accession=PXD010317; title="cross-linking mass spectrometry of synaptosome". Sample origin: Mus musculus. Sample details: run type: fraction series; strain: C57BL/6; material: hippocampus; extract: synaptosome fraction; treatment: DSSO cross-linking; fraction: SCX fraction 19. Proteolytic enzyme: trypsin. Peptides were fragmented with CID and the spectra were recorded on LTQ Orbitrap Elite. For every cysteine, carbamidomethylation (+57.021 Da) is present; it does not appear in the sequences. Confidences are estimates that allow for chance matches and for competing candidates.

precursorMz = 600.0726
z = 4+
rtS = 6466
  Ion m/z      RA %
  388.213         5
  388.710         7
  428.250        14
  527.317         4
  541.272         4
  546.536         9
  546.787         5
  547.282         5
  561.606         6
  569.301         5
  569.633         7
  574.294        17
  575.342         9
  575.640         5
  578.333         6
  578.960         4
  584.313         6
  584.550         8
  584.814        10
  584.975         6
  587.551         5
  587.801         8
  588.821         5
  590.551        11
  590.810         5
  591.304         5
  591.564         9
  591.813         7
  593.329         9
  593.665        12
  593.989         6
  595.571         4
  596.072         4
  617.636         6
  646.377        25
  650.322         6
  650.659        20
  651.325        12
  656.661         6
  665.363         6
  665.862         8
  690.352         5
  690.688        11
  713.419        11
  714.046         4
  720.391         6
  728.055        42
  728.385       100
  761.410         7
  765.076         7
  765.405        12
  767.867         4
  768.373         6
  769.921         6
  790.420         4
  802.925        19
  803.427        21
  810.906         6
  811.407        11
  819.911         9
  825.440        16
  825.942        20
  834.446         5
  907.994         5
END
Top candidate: NTGRGPPLGFYHVQNIAVEVTK, very likely, 90%
PTMs: none
Elemental formula: C108H169N31O31
Precursor mass error: +0.5 ppm
Matched intensity: 23%
Bonds covered: 5 of 21
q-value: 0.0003
Source protein: Kinesin-like protein KIF1A (Kif1a, P33173)
Position in protein: 1039-1060
Protein's organism: Mus musculus
Observed mass: 2396.261 Da
Residues the ladder does not order: N1-P6, P7-L8, G9-N15, V18-K22
Annotated peaks:
- b8-H2O++, 388.213
- b8-NH3++, 388.710
- y8-H2O++, 428.250
- y5, 575.342
- precursor-H2O++++, 595.571
- y6, 646.377
- b13-NH3++, 690.352
- y13-H2O++, 765.405
- y14++, 802.925
- y14++ isotope, 803.427
- b15-H2O++, 810.906
- b15-H2O++ isotope, 811.407
- b15++, 819.911
- y16++, 907.994